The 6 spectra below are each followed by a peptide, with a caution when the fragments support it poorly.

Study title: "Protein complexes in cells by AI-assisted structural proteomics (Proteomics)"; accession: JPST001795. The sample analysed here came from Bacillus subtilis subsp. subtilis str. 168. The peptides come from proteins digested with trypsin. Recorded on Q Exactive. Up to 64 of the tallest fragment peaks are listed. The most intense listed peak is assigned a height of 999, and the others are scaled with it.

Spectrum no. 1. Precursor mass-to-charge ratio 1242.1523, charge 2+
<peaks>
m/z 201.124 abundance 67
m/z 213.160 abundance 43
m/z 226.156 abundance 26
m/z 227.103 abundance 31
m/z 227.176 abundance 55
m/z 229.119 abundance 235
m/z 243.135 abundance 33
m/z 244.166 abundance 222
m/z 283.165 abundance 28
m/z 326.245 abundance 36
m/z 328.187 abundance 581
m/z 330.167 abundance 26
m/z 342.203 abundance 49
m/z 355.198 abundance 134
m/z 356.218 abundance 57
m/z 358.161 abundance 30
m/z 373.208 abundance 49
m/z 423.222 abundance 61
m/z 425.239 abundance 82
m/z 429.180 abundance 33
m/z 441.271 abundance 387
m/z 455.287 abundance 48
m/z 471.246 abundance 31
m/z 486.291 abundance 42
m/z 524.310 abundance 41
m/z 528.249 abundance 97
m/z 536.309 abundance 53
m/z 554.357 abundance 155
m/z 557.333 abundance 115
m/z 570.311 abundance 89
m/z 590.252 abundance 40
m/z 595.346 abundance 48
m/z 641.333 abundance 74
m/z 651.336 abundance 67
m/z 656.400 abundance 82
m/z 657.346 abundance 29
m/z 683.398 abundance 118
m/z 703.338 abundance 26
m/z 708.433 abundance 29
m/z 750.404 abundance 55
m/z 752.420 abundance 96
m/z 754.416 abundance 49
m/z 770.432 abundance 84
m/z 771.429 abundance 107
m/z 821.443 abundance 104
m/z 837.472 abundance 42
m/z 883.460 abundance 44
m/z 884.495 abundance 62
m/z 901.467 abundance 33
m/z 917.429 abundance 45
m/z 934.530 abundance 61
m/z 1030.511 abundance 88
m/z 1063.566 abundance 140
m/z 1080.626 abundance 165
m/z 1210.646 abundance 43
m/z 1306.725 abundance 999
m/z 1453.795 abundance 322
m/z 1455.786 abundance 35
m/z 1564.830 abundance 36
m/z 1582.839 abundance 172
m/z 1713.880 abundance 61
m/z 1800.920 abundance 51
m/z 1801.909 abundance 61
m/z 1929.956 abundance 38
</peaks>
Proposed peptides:
  DLVILESMEFPEPVIDVAIEPK (prob. 0.99)
Mass error: -0.7 ppm; Cleavages seen: 16 of 21; Protein match: Elongation factor G (fusA, P80868); Order not shown by the fragments: D1-L2, P11-E12, P13-I15, P21-K22
Peak assignments: 201.12: a(2), 213.16: internal LV, 226.16: y(2)-H2O, 227.10: internal PE, 227.18: internal IL, 229.12: b(2), 243.14: internal LE, 244.17: y(2), 326.25: internal LVI, 328.19: b(3), 330.17: internal LES, 355.20: y(3)-H2O, 356.22: internal ILE, 373.21: y(3), 423.22: internal PEPV, 425.24: internal PVID, 441.27: b(4), 455.29: internal VILE, 486.29: y(4), 524.31: internal PVIDV, 536.31: internal PEPVI, 554.36: b(5), 557.33: y(5), 595.35: internal PVIDVA, 651.34: internal PEPVID, 656.40: y(6), 683.40: b(6), 752.42: b(7)-H2O, 770.43: b(7), 771.43: y(7), 883.46: b(8)-H2O, 901.47: b(8), 1030.51: b(9), 1080.63: y(10), 1306.73: y(12), 1453.80: y(13), 1564.83: y(14)-H2O, 1582.84: y(14), 1713.88: y(15), 1800.92: y(16), 1801.91: y(16) iso1, 1929.96: y(17)

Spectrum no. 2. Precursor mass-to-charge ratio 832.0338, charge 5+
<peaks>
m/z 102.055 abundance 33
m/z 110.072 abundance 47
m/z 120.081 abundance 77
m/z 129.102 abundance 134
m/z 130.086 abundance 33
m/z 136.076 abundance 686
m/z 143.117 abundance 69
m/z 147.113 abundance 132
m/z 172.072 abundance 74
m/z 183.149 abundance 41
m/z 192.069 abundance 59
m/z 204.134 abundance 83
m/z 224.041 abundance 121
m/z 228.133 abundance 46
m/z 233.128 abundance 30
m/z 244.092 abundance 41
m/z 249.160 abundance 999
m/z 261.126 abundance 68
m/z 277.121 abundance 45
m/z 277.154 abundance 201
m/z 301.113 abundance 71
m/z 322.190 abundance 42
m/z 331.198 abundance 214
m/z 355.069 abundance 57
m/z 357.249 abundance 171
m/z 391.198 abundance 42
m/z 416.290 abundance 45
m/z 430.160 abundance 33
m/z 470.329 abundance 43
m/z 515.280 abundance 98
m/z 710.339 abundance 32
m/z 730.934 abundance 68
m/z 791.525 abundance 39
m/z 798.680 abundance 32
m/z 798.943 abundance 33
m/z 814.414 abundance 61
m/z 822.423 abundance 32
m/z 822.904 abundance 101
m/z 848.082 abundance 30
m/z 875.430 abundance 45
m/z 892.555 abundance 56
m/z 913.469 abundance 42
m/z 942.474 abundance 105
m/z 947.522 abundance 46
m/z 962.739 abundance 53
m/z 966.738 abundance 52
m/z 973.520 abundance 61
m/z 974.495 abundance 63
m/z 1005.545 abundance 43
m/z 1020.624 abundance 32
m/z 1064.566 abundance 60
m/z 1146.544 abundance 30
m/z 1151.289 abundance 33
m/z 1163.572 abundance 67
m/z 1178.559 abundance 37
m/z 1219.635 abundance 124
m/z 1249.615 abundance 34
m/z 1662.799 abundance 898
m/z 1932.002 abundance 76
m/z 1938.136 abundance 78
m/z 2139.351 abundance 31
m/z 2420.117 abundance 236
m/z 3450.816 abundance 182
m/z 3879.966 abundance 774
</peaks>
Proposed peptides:
  YINGEEPYPNKNEVENTGVAHIVQPLTEQTLAHLPLK (prob. 0.90)
Mass error: +1.2 ppm; Cleavages seen: 13 of 36; Protein match: Probable metallo-hydrolase YybB (yybB, P37502); Order not shown by the fragments: Y1-I2, G4-E6, P7-N12, E13-A20, I22-Q24, P25-E28, L31-H33, P35-L36
Peak assignments: 102.06: Imm-E, 110.07: Imm-H, 129.10: y(1)-H2O, 130.09: y(1)-NH3, 136.08: Imm-Y, 147.11: y(1), 172.07: internal NG, 228.13: internal IN, 233.13: internal PY-CO, 244.09: internal NE, 249.16: a(2), 261.13: internal PY, 277.15: b(2), 301.11: internal NGE, 322.19: internal AHI, 357.25: y(3), 391.20: b(3), 430.16: internal NGEE, 470.33: y(4), 710.34: b(12)++, 730.93: y(13)++, 791.53: y(7), 892.56: y(8), 1020.62: y(9), 1178.56: b(21)++, 1932.00: y(35)-NH3++, 1938.14: y(17), 3450.82: y(31), 3879.97: y(35)

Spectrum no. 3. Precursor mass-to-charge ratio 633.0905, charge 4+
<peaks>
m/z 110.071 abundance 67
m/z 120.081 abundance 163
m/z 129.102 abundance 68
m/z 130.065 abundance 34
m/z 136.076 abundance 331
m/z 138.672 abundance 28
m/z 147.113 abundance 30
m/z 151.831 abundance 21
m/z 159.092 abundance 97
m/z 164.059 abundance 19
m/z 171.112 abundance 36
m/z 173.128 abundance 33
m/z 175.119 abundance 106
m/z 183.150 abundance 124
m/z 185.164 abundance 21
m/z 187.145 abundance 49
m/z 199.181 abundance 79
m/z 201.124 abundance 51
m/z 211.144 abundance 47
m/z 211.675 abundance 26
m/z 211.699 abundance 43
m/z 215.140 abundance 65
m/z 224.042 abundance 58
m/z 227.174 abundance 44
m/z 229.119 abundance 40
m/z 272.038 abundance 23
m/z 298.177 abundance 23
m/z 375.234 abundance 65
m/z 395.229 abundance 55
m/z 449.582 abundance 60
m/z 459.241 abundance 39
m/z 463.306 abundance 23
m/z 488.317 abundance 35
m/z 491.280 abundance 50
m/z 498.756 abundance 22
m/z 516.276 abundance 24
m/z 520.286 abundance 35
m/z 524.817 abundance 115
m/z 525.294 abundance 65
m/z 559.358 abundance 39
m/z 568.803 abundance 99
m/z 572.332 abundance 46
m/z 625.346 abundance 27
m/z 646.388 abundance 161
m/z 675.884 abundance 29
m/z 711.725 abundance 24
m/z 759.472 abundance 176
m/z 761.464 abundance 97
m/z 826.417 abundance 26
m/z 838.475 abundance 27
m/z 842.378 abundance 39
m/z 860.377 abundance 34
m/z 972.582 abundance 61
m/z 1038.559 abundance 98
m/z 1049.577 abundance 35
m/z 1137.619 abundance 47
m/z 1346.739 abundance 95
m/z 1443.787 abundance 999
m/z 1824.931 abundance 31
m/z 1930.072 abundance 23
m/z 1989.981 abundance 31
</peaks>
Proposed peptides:
  LTGDWTWLIPPISPAATHIFHR (prob. 0.90)
Mass error: +0.0 ppm; Cleavages seen: 9 of 21; Protein match: Nitric oxide synthase oxygenase (nos, O34453); Order not shown by the fragments: L1-T2, G3-I9, P14-H18, F20-H21
Peak assignments: 110.07: Imm-H, 120.08: Imm-F, 159.09: Imm-W, 173.13: internal IS-CO, 175.12: y(1), 183.15: internal IP-CO, 187.15: a(2), 199.18: internal LI-CO, 201.12: internal IS, 211.14: internal IP, 215.14: b(2), 227.17: internal LI, 298.18: internal PIS, 395.23: internal PPIS, 449.58: y(12)+++, 459.24: y(3), 516.28: y(9)-H2O++, 525.29: y(9)++, 568.80: y(10)++, 572.33: y(4), 625.35: y(11)++, 842.38: b(7)-H2O, 1049.58: y(9), 1346.74: y(12), 1443.79: y(13)

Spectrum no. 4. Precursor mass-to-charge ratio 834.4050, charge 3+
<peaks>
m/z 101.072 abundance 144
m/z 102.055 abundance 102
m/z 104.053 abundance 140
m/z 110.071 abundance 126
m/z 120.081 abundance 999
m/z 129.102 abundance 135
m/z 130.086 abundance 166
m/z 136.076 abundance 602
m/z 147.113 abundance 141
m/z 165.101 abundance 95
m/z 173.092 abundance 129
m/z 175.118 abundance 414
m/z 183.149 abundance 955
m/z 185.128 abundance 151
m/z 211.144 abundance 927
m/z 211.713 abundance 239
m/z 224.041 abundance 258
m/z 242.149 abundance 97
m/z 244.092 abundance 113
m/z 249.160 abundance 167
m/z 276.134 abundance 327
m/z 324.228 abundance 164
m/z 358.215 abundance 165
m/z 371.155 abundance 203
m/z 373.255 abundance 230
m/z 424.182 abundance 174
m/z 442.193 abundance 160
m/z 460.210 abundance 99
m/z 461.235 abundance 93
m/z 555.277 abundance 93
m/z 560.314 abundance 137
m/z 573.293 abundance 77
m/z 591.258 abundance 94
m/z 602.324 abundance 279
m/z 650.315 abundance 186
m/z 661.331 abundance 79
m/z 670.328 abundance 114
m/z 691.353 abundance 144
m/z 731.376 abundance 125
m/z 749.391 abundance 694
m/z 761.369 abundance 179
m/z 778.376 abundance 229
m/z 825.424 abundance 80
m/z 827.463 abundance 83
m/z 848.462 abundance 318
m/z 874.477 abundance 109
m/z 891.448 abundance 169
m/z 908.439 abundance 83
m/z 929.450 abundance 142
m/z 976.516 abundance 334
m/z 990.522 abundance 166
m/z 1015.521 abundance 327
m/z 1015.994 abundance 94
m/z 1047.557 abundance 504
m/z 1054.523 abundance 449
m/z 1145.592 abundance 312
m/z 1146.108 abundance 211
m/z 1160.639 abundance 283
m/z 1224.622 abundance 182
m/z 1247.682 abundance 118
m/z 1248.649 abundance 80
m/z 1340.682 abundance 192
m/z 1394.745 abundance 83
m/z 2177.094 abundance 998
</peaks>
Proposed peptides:
  ESATALNPSMFQGLYLQDQM(ox)LK (prob. 0.90)
Mass error: -1.8 ppm; Cleavages seen: 8 of 21; Protein match: Protein DltD (dltD, P39578); Order not shown by the fragments: E1-A5, N7-Q12, G13-L14, D18-L21
Peak assignments: 101.07: Imm-Q, 102.06: a(1), 104.05: Imm-M, 120.08: Imm-F, 129.10: y(1)-H2O, 130.09: y(1)-NH3, 136.08: Imm-Y, 147.11: y(1), 371.16: b(4)-H2O, 442.19: b(5)-H2O, 460.21: b(5), 555.28: b(6)-H2O, 573.29: b(6), 591.26: internal PSMFQ, 650.32: y(5), 778.38: y(6), 827.46: y(7)-CH4SO, 891.45: y(7), 990.52: y(8)-CH4SO, 1054.52: y(8), 1224.62: y(10)

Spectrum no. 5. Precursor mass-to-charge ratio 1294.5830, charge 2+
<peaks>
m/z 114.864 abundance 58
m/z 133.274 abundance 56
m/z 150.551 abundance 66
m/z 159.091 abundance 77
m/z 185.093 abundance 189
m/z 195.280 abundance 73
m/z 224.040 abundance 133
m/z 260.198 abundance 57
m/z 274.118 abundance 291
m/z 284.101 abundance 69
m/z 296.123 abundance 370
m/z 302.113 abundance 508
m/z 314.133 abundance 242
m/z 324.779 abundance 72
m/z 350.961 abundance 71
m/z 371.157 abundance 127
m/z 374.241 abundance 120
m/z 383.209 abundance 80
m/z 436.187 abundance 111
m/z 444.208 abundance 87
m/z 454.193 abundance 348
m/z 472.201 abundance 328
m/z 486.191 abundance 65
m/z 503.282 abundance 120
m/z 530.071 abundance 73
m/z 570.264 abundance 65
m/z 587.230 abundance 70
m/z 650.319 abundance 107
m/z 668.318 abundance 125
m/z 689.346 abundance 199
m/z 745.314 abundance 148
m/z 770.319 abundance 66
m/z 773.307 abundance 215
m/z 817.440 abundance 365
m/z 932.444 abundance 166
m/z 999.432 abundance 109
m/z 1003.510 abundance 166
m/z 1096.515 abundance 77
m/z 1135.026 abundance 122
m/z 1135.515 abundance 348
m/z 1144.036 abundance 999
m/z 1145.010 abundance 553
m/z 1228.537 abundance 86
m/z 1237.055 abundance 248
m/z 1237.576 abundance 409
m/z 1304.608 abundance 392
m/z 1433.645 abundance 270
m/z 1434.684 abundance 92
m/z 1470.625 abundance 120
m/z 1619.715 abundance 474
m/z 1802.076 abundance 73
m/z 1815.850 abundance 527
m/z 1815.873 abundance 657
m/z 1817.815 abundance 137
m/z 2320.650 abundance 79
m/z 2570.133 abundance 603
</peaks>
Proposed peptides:
  DWPSEGTPVWEWDADKGEENIK (prob. 0.99)
Mass error: +0.4 ppm; Cleavages seen: 14 of 21; Protein match: Lactate utilization protein C (lutC, O32259); Order not shown by the fragments: P3-S4, E5-T7, P8-V9, A14-D15, G17-E18, I21-K22
Peak assignments: 159.09: Imm-W, 185.09: internal PS, 260.20: y(2), 274.12: a(2), 284.10: b(2)-H2O, 296.12: internal PSE-H2O, 302.11: b(2), 314.13: internal PSE, 371.16: internal PSEG, 374.24: y(3), 383.21: internal PVW, 444.21: internal KGEE, 472.20: internal PSEGT, 486.19: b(4), 503.28: y(4), 689.35: y(6), 745.31: a(7), 773.31: b(7), 817.44: y(7), 1003.51: y(9), 1135.03: y(20)-H2O++, 1135.52: y(20)-NH3++, 1144.04: y(20)++, 1228.54: y(21)-NH3++, 1237.06: y(21)++, 1304.61: y(11), 1433.65: y(12), 1470.63: b(12), 1619.72: y(13), 1815.85: y(15)

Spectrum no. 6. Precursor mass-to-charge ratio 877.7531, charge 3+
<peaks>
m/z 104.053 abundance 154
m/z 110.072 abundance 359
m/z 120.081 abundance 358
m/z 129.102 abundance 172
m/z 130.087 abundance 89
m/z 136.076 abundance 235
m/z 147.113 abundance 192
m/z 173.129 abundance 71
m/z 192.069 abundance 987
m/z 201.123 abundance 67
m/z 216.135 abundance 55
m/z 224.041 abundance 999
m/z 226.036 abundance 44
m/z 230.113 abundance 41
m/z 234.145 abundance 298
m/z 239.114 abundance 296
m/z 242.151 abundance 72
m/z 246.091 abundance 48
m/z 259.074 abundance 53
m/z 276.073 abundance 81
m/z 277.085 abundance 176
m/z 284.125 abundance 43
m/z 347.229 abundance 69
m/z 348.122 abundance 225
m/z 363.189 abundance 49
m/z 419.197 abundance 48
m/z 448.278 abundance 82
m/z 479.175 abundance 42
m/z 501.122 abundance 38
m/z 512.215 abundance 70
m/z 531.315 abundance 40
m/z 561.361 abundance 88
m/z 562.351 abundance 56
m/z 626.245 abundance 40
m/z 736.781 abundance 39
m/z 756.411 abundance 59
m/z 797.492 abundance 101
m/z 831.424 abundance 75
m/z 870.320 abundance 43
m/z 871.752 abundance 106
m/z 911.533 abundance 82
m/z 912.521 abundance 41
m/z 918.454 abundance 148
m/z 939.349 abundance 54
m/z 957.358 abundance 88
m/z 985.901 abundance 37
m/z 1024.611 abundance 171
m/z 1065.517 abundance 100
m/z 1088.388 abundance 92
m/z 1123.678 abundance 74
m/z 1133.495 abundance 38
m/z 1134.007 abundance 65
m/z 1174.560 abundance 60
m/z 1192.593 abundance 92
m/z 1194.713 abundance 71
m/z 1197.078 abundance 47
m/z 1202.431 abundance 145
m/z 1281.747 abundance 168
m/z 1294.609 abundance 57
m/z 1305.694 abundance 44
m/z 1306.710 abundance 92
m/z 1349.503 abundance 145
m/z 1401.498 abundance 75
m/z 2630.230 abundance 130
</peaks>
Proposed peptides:
  LQM(ox)QGMNLELYTQFSGQDEAALK (prob. 0.50)
  LQMQGM(ox)NLELYTQFSGQDEAALK (prob. 0.40)
Same sequence; the site is what is uncertain.
Protein match: Trigger factor (tig, P80698)
Peak assignments for the first candidate: 104.05: Imm-M, 120.08: Imm-F, 129.10: y(1)-H2O, 130.09: y(1)-NH3, 136.08: Imm-Y, 147.11: y(1), 242.15: b(2), 531.32: y(5), 831.42: y(8), 871.75: precursor-H2O+++, 918.45: y(9), 1065.52: y(10), 1174.56: b(10)
Another precursor seems to contribute: HTASDNEDSMNFSAVLNHVLTISK, charge 3, m/z 877.42; its peaks: 234.15: y(2), 239.11: b(2), 347.23: y(3), 448.28: y(4), 512.22: b(5), 561.36: y(5), 797.49: y(7), 870.32: b(8), 911.53: y(8), 957.36: b(9), 1024.61: y(9), 1123.68: y(10), 1281.75: y(12), 1349.50: b(12)